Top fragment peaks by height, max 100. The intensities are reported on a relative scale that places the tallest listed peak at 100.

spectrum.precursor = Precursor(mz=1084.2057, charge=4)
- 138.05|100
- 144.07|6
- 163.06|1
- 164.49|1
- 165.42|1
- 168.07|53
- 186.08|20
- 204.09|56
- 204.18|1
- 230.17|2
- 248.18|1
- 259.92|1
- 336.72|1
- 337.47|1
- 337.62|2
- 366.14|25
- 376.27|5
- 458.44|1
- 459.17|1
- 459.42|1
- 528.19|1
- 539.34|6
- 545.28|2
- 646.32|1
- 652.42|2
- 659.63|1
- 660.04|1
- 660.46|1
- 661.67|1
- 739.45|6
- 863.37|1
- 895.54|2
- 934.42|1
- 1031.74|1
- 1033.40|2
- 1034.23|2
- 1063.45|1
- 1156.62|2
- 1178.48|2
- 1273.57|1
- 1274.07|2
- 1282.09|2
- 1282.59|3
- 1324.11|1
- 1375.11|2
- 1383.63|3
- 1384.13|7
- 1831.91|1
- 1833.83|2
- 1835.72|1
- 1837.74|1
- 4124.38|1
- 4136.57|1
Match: [+229.1629]-EGETC[+57.0215]GAEDNDTC[+57.0215]GVSLYK[+229.1629] carrying about 1769 Da of N-glycan of unsettled composition, taking the precursor as the M+2 isotope peak
Probability correct: 0.90
Precursor neutral mass: 4332.794 Da
What each peak is:
376.27	y1
539.34	y2
652.42	y3
739.45	y4
895.54	y6
1156.62	y8
545.28	b3
646.32	b4
863.37	b6
934.42	b7
1063.45	b8
1178.48	b9
138.05	HexNAc fragment
144.07	HexNAc fragment
168.07	HexNAc-2H2O
186.08	HexNAc-H2O
204.09	HexNAc
366.14	HexHexNAc
528.19	Hex2HexNAc
1282.09	Y0++
1383.63	Y1++
230.17	cleaved tag
1282.59	Y0++ M+1
1384.13	Y1++ M+1

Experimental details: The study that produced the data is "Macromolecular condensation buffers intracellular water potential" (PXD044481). The sample derives from Mus musculus. Experimental condition: material: primary lung fibroblasts; tmt channels: control, hypoosmotic, hyperosmotic, low temperature, high temperature (duplicates) mixed in one run. Digestion was done with trypsin. MS instrument: Q Exactive | fragmentation: HCD.